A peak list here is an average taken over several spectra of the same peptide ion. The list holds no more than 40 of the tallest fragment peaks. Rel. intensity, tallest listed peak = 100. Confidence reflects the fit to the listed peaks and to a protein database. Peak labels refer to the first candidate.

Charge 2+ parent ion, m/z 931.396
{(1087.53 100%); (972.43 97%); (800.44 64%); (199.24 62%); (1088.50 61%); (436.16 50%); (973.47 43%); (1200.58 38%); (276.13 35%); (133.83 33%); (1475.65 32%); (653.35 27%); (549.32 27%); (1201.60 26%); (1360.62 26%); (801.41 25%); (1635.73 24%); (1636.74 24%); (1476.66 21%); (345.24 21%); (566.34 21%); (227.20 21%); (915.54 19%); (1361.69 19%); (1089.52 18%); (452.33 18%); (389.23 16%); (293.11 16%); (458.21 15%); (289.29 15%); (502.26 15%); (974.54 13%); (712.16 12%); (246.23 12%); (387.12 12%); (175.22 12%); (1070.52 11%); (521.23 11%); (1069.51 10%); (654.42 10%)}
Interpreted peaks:
175.22	y1
289.29	y2
452.33	y3
566.34	y4
653.35	y5
800.44	y6
915.54	y7
458.21	y7^2
972.43	y8
1087.53	y9
1200.58	y10
1360.62	y11
1475.65	y12
1635.73	y13
227.20	b2
387.12	b3
502.26	b4
549.32	y4-NH3
1069.51	y9-H2O
1070.52	y9-NH3
199.24	a2
654.42	y5 iso1
801.41	y6 iso1
973.47	y8 iso1
1088.50	y9 iso1
1201.60	y10 iso1
1361.69	y11 iso1
1476.66	y12 iso1
1636.74	y13 iso1
Interpretation: IIC(cam)DC(cam)IDGDFSNYNR
Reliability: 99%
Mods: carbamidomethylation on C3 and carbamidomethylation on C5
Molecular formula: C77H116N22O28S2
Bond coverage: 13 of 14
Residues the ladder does not order: none

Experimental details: The analysed material came from Zea mays. Method used for fragmentation: HCD. Fragments were measured at unit resolution, so match them within 0.5 m/z.